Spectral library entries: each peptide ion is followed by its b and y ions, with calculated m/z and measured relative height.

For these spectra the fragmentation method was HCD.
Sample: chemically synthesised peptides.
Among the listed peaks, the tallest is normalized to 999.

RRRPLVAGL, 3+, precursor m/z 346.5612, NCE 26
453.7909  999 <b8²⁺>
425.2801  260 <b7²⁺>
389.7616  150 <b6²⁺>
340.2274  40 <b5²⁺>
235.1589  30 <b3²⁺>
189.1234  190 <y2>
132.1019  260 <y1>

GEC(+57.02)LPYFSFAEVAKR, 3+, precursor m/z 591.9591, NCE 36
1314.6841  220 <y11>
1217.6313  330 <y10>
1054.5680  999 <y9>
907.4996  999 <y8>
820.4676  400 <y7>
714.3877  30 <y12²⁺>
673.3992  529 <y6>
657.8457  480 <y11²⁺>
609.3193  160 <y10²⁺>
602.3621  270 <y5>
527.7877  130 <y9²⁺>
473.3195  260 <y4>
454.2534  30 <y8²⁺>
410.7374  80 <y7²⁺>
374.2510  150 <y3>
347.1020  729 <b3>
303.2139  40 <y2>
187.0713  330 <b2>
175.1190  420 <y1>

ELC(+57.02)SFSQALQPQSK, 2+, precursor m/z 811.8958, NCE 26
1380.6576  62 <y12>
1220.6270  187 <y11>
1164.5354  94 <b10>
1133.5950  125 <y10>
1036.4768  62 <b9>
986.5266  312 <y9>
923.3928  94 <b8>
899.4945  94 <y8>
852.3557  31 <b7>
771.4359  125 <y7>
700.3988  94 <y6>
690.8325  94 <y12²⁺>
587.3148  187 <y5>
459.2562  999 <y4>
403.1646  62 <b3>
243.1339  31 <b2>
234.1448  62 <y2>

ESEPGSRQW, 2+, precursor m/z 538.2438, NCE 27
871.3904  70 <b8>
859.4057  470 <y7>
743.3318  40 <b7>
730.3631  999 <y6>
633.3104  110 <y5>
576.2889  30 <y4>
489.2568  30 <y3>
436.1989  10 <b8²⁺>
430.2065  50 <y7²⁺>
365.6852  589 <y6²⁺>
346.1245  220 <b3>
333.1557  10 <y2>
317.1588  10 <y5²⁺>
217.0819  839 <b2>
205.0972  100 <y1>

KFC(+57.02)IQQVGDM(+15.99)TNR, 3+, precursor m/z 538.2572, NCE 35
936.4203  35 <y8>
808.3618  174 <y7>
805.4025  256 <b6>
709.2933  999 <y6>
677.3439  372 <b5>
652.2719  163 <y5>
549.2853  488 <b4>
537.2449  244 <y4>
436.2013  232 <b3>
404.6845  35 <y7²⁺>
403.2049  58 <b6²⁺>
390.2096  244 <y3>
355.1503  23 <y6²⁺>
339.1756  197 <b5²⁺>
326.6396  35 <y5²⁺>
289.1619  116 <y2>
276.1707  70 <b2>
269.1261  46 <y4²⁺>
175.1190  139 <y1>

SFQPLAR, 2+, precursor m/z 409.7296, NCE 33
584.3515  280 <y5>
456.2929  999 <y4>
363.1663  20 <b3>
359.2401  70 <y3>
246.1561  100 <y2>
235.1077  110 <b2>
228.6501  30 <y4²⁺>
175.1190  170 <y1>

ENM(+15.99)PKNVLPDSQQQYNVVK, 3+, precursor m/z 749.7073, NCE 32
1497.7002  20 <b13>
1418.7274  10 <y12>
1369.6416  20 <b12>
1305.6433  909 <y11>
1241.5830  30 <b11>
1208.5906  180 <y10>
1154.5510  40 <b10>
1093.5636  290 <y9>
1006.5316  110 <y8>
942.4713  490 <b8>
928.9969  20 <y16²⁺>
880.4705  80 <y15²⁺>
878.4730  619 <y7>
829.3873  999 <b7>
813.3831  80 <b14²⁺>
750.4145  490 <y6>
730.3188  270 <b6>
709.8674  40 <y12²⁺>
653.3253  759 <y11²⁺>
622.3559  450 <y5>
616.2759  160 <b5>
547.2855  20 <y9²⁺>
503.7694  20 <y8²⁺>
471.7393  50 <b8²⁺>
459.2926  300 <y4>
439.7402  30 <y7²⁺>
415.1973  160 <b7²⁺>
391.1282  230 <b3>
365.6631  20 <b6²⁺>
345.2496  140 <y3>
246.1812  440 <y2>
244.0928  150 <b2>
147.1128  360 <y1>

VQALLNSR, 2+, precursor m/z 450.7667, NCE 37
801.4577  100 <y7>
673.3992  999 <y6>
602.3621  270 <y5>
489.2780  270 <y4>
376.1939  160 <y3>
299.1714  100 <b3>
262.1510  60 <y2>
228.1343  280 <b2>
175.1190  280 <y1>

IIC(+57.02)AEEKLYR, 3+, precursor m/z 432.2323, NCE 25
908.4836  50 <y7>
837.4465  50 <y6>
708.4039  40 <y5>
591.3028  440 <y9²⁺>
579.3613  30 <y4>
534.7607  999 <y8²⁺>
454.7455  60 <y7²⁺>
451.2664  40 <y3>
354.7056  10 <y5²⁺>
338.1823  20 <y2>
227.1754  50 <b2>
175.1190  10 <y1>

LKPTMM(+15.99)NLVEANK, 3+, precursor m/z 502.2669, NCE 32
1166.5544  40 <y10>
1065.5067  60 <y9>
945.4896  40 <b8>
934.4662  70 <y8>
832.4056  280 <b7>
787.4308  200 <y7>
718.3626  90 <b6>
696.3547  120 <y12²⁺>
673.3879  130 <y6>
632.3073  320 <y11²⁺>
571.3272  70 <b5>
560.3038  999 <y5>
522.7827  20 <b9²⁺>
461.2354  659 <y4>
416.7064  50 <b7²⁺>
359.6850  40 <b6²⁺>
332.1928  410 <y3>
280.6556  40 <y5²⁺>
261.1557  290 <y2>
242.1863  360 <b2>
147.1128  350 <y1>

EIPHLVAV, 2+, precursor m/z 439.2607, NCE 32
689.3981  150 <b6>
635.3875  170 <y6>
590.3297  130 <b5>
477.2456  120 <b4>
340.1867  190 <b3>
189.1234  490 <y2>
118.0863  999 <y1>

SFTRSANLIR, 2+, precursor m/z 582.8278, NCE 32
990.5367  430 <b9>
877.4526  549 <b8>
764.3686  340 <b7>
673.3992  509 <y6>
650.3256  40 <b6>
586.3671  150 <y5>
579.2885  30 <b5>
539.3118  30 <y9²⁺>
515.3300  80 <y4>
492.2565  100 <b4>
465.7776  80 <y8²⁺>
439.2299  80 <b8²⁺>
415.2538  30 <y7²⁺>
401.2871  60 <y3>
382.6879  80 <b7²⁺>
336.1554  40 <b3>
288.2030  70 <y2>
235.1077  210 <b2>
175.1190  999 <y1>

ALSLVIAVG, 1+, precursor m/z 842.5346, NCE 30
767.5026  440 <b8>
668.4341  999 <b7>
597.3970  539 <b6>
484.3130  829 <b5>
385.2445  270 <b4>
272.1605  110 <b3>